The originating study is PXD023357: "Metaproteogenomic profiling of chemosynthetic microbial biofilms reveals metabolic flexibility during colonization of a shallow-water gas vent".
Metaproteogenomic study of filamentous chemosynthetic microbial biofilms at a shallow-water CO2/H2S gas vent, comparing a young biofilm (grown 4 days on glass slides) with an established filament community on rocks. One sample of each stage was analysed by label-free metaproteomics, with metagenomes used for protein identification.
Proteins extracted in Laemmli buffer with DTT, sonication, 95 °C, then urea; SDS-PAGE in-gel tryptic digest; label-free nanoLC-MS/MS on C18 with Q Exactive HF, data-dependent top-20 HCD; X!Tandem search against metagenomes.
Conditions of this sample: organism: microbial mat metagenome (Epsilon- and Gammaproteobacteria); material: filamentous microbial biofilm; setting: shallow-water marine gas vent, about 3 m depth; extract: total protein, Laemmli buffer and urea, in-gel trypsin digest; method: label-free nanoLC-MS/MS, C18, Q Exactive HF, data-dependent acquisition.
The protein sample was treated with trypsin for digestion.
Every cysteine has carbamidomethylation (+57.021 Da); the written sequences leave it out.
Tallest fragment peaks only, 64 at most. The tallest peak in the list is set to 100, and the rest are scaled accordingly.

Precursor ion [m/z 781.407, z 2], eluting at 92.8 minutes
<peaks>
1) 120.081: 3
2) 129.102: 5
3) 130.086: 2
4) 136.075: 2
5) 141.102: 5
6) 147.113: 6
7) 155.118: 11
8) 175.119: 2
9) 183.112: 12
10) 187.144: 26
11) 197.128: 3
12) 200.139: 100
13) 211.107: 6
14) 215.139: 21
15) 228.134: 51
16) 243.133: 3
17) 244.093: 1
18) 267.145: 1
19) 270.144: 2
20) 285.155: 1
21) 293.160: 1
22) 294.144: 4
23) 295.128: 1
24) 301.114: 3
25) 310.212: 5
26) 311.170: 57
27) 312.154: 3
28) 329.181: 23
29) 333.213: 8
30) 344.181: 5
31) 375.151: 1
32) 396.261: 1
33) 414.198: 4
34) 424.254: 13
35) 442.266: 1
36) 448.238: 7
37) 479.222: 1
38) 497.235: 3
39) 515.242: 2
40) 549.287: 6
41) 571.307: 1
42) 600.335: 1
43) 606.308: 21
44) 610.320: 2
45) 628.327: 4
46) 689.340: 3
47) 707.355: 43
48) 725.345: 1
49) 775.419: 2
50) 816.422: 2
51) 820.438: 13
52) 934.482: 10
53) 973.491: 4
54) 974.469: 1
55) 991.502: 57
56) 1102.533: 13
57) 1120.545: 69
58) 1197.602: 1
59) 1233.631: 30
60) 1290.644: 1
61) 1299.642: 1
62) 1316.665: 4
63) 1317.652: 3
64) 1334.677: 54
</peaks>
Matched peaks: 147.11 is y1 +K; 707.36 is y7; 820.44 is y8 +I; 934.48 is y9 +N; 991.50 is y10 +G; 1120.55 is y11 +E; 1233.63 is y12 +I; 1334.68 is y13 +T; 228.13 is b2 +NI; 329.18 is b3 +T; 442.27 is b4 +I; 571.31 is b5 +E; 628.33 is b6 +G; 129.10 is y1-H2O; 130.09 is y1-NH3; 689.34 is y7-H2O; 973.49 is y10-H2O; 974.47 is y10-NH3; 1102.53 is y11-H2O; 1316.67 is y13-H2O; 1317.65 is y13-NH3; 211.11 is b2-NH3; 311.17 is b3-H2O; 312.15 is b3-NH3; 424.25 is b4-H2O; 610.32 is b6-H2O; 725.35 is b7-NH3; 200.14 is a2; 600.34 is a6; 187.14 is internal IT-CO; 197.13 is internal IT-H2O; 215.14 is internal IT; 243.13 is internal IE; 285.16 is internal GNI; 301.11 is internal EGN; 344.18 is internal TIE; 414.20 is internal IEGN
Interpretation: NITIEGNISGTDSIK (99%)
Formula: C65H112N18O26
Cleavages seen: 8 of 14
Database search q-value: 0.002